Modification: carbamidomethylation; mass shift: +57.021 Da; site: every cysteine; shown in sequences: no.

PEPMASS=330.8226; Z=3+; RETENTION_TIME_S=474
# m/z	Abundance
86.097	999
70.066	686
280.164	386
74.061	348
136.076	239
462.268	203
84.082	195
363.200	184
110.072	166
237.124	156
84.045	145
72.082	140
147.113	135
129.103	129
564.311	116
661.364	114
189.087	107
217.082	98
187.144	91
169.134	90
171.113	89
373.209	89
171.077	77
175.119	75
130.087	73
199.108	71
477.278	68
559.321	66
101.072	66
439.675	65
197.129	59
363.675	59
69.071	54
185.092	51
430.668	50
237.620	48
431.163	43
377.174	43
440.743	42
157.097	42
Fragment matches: 147.11 is y1 | 74.06 is y1++ | 373.21 is y3 | 363.68 is y6++ | 129.10 is y1-H2O | 130.09 is y1-NH3 | 237.12 is a2 | 70.07 is immonium P | 84.05 is immonium E-H2O | 84.08 is immonium K-NH3 | 110.07 is immonium H | 136.08 is immonium Y
Possible sequences: {"TYSEHPEK": 0.90}
Modified residues: none
Elemental formula: C43H63N11O16
Theoretical neutral mass: 989.4454 Da
Species: Mus musculus
Order taken from the database: T1-Y2, S3-H5, P6-E7

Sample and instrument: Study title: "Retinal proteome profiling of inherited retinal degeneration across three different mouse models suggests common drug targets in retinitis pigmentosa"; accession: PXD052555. The sample under study is from Mus musculus. Retinal proteomes of inherited retinal degeneration mouse models were compared with age- and sex-matched wild-type mice to find shared disease pathways and possible drug targets in retinitis pigmentosa. This set holds the rd10 cohort reared in darkness to postnatal day 28, then moved to cyclic light and sampled at postnatal day 38, with 6 rd10 and 6 wild-type retinas analysed by data-dependent acquisition. Sample details: material: retina; genotype: Pde6b rd10 homozygous; health: retinitis pigmentosa model; time: postnatal day 38; setting: dark rearing to postnatal day 28, then cyclic light rearing for 9 days; sex: male. Digestion was done with trypsin. Which instrument and fragmentation? Q Exactive and HCD.